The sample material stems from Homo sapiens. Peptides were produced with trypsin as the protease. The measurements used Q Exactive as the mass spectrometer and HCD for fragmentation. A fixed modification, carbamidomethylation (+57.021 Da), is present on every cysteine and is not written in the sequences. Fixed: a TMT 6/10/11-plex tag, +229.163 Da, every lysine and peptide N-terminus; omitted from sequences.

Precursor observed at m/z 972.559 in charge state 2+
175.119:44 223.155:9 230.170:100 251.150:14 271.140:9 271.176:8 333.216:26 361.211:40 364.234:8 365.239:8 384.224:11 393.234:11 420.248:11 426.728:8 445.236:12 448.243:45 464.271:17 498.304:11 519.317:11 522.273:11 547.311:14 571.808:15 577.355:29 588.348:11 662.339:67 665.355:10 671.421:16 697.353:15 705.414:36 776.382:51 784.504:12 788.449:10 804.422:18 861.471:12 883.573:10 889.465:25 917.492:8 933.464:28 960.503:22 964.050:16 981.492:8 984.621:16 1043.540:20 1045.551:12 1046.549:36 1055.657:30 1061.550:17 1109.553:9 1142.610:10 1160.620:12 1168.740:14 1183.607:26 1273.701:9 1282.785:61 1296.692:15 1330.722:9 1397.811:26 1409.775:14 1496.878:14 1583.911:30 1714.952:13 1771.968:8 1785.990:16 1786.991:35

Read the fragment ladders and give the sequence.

For the precursor at m/z 972.559 in charge state 2+, the neutral mass is 1943.103 Da.

y-ion series, C-terminus onward, starting at 19.018 (water plus a proton):
y1 175.119: +156.101 = R
y(n) 671.421: +496.302 = an unassigned stretch
y(n) 784.504: +113.083 = L/I
y(n) 883.573: +99.069 = V
y(n) 984.621: +101.048 = T
y(n) 1055.657: +71.036 = A
y(n) 1168.740: +113.083 = L/I
y(n) 1282.785: +114.045 = N
y(n) 1397.811: +115.026 = D
y(n) 1496.878: +99.067 = V
y(n) 1583.911: +87.033 = S
The last y ion falls 360.20 short of MH+, which corresponds to M with the terminal +229.16

b series, read from the N-terminus, beginning at a proton (1.007):
b1 361.211: +360.204 = M with the terminal +229.16
b2 448.243: +87.032 = S
b3 547.311: +99.068 = V
b4 662.339: +115.028 = D
b5 776.382: +114.043 = N
b6 889.465: +113.083 = L/I
b7 960.503: +71.038 = A
b8 1061.550: +101.047 = T
b9 1160.620: +99.070 = V
b10 1273.701: +113.081 = L/I
b11 1330.722: +57.021 = G

From b 1330.722, y 175.119 and the neutral mass: 439.28 = an unassigned stretch

These singly charged ions give only part of the sequence: MSVDNLATVLG(439.28 Da)R. L = Leu or Ile.

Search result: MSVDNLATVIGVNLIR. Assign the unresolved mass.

439.28: VNLI, 439.279 by calculation
Whole peptide: calculated 1943.108 Da, measured 1943.103.

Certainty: almost certain
What each peak is: 175.119 = y1 | 671.421 = y6 | 784.504 = y7 | 883.573 = y8 | 984.621 = y9 | 1055.657 = y10 | 1168.740 = y11 | 1282.785 = y12 | 1397.811 = y13 | 1496.878 = y14 | 1583.911 = y15 | 361.211 = b1 | 448.243 = b2 | 547.311 = b3 | 662.339 = b4 | 776.382 = b5 | 889.465 = b6 | 960.503 = b7 | 1061.550 = b8 | 1160.620 = b9 | 1273.701 = b10 | 1330.722 = b11 | 271.176 = y2-NH3 | 498.304 = y4-NH3 | 1043.540 = b8-H2O | 1142.610 = b9-H2O | 333.216 = a1 | 420.248 = a2 | 519.317 = a3 | 861.471 = a6 | 964.050 = precursor-NH3²⁺ | 271.140 = int GVN | 384.224 = int IGVN | 230.170 = whole tag